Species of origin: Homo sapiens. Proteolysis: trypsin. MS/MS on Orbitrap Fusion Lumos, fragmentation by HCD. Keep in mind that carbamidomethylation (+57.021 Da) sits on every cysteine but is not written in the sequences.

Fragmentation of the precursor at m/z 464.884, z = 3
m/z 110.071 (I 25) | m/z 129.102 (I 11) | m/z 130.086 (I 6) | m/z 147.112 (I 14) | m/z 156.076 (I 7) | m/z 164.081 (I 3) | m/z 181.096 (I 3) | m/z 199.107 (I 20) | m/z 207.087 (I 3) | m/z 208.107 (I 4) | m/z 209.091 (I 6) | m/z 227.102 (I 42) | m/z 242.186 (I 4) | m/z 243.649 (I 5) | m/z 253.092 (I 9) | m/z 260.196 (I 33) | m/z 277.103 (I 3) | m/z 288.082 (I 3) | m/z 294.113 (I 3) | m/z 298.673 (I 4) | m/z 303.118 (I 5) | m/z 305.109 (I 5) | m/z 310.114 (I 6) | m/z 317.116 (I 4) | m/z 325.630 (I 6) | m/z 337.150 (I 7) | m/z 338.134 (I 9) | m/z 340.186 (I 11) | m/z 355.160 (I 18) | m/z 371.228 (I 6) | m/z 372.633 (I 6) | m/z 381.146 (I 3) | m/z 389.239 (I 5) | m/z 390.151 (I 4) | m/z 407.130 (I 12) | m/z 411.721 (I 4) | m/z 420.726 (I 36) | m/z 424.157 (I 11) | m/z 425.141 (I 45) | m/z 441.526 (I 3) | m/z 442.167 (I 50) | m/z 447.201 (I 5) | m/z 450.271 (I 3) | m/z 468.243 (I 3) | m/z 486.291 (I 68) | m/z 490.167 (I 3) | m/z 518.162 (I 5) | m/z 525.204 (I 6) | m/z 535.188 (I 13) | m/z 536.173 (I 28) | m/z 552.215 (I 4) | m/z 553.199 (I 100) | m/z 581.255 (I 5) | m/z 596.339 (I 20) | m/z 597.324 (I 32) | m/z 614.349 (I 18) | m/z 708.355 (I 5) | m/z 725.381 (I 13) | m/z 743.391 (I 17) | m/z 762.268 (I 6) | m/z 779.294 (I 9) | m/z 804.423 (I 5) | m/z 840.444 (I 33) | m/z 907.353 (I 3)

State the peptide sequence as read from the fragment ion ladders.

The precursor's neutral mass is 1391.630 Da, given m/z 464.884 and charge 3+.

y series, C-terminal end first, starting from the mass of water plus a proton (19.018):
y1 147.112: +128.094 = K
y2 260.196: +113.084 = L/I
y3 389.239: +129.043 = E
y4 486.291: +97.052 = P
y5 614.349: +128.058 = Q
y6 743.391: +129.042 = E
y7 840.444: +97.053 = P
From the last y ion to the intact peptide (MH+): 552.19 = residues not identified by this step

Stepping through the b ions from the N-terminus, beginning from a proton (1.007):
b2 253.092: +252.085 = perhaps D + H (order unknown)
b3 310.114: +57.022 = G
b4 425.141: +115.027 = D
b5 553.199: +128.058 = Q
b7 779.294: +226.095 = perhaps E + P (order unknown)
b8 907.353: +128.059 = Q

So far the sequence reads {252.085}GDQPEQPELK, with masses in place of the unread parts. Read L as L or I.

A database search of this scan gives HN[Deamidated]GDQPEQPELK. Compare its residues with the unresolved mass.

The gap of 252.085 is HN[Deamidated], calculated 252.086.
The whole peptide comes to 1391.632 Da, against 1391.630 measured.

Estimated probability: 0.98
Annotated peaks:
147.112 y1+
260.196 y2+
389.239 y3+
486.291 y4+
243.649 y4++
614.349 y5+
743.391 y6+
840.444 y7+
420.726 y7++
253.092 b2+
310.114 b3+
425.141 b4+
553.199 b5+
277.103 b5++
325.630 b6++
779.294 b7+
390.151 b7++
907.353 b8+
129.102 y1-H2O+
130.086 y1-NH3+
242.186 y2-H2O+
371.228 y3-H2O+
596.339 y5-H2O+
597.324 y5-NH3+
298.673 y5-H2O++
725.381 y6-H2O+
411.721 y7-H2O++
407.130 b4-H2O+
535.188 b5-H2O+
536.173 b5-NH3+
317.116 b6-NH3++
762.268 b7-NH3+
381.146 b7-H2O++
525.204 a5+
199.107 internal PE-CO
209.091 internal PE-H2O
227.102 internal PE
288.082 internal N[Deamidated]GD
337.150 internal QPE-H2O
340.186 internal PEL
355.160 internal QPE
468.243 internal QPEL
581.255 internal PEQPE
110.071 imm H